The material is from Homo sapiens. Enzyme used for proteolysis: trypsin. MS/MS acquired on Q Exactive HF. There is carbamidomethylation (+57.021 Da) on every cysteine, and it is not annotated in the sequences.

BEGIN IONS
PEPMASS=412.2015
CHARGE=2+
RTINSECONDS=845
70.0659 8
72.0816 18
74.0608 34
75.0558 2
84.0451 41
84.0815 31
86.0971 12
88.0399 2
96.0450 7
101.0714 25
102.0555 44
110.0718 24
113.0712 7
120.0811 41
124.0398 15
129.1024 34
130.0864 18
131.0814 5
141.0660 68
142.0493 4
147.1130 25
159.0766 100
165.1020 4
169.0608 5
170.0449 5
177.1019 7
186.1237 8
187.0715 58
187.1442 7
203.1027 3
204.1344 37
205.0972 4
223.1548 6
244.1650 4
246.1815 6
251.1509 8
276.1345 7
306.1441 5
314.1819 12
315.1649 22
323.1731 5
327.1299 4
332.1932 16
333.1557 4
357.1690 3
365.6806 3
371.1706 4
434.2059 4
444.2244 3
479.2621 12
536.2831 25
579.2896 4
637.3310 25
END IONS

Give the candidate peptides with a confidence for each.
GETGFQGK (high)

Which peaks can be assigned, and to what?
147.1130 y1 +K | 204.1344 y2 +G | 332.1932 y3 +Q | 479.2621 y4 +F | 536.2831 y5 +G | 637.3310 y6 +T | 187.0715 b2 +GE | 129.1024 y1-18 | 130.0864 y1-17 | 186.1237 y2-18 | 314.1819 y3-18 | 315.1649 y3-17 | 169.0608 b2-18 | 327.1299 b4-18 | 159.0766 a2 | 177.1019 GF-28 internal | 205.0972 GF internal | 276.1345 FQ internal | 306.1441 TGF internal | 333.1557 GFQ internal | 434.2059 TGFQ internal | 74.0608 Imm-T | 84.0451 Imm-E-18 | 84.0815 Imm-K-17 | 101.0714 Imm-Q | 102.0555 Imm-E | 120.0811 Imm-F

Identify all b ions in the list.
b2.

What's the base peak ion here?
The identity of the m/z 159.0766 peak is a2: the first 2 residues (GE), charge 1+, minus CO.